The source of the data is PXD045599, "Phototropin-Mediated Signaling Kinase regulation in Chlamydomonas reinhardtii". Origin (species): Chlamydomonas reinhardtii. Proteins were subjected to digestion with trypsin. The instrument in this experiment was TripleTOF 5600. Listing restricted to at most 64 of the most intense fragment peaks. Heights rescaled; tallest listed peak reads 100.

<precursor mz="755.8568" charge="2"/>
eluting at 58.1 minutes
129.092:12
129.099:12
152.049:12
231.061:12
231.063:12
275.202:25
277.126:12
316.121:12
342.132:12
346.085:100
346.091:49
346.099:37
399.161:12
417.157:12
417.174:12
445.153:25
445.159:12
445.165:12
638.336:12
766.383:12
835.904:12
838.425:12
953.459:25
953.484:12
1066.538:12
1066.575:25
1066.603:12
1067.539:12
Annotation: 838.43: y7; 953.46: y8; 1066.54: y9; 231.06: b2; 346.09: b3; 445.16: b4; 1067.54: y9 13C
Top hit: DDDVIDAEFTDKK [90%]
Modified residues: none; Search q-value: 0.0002; Stretches of unproven order: A7-K13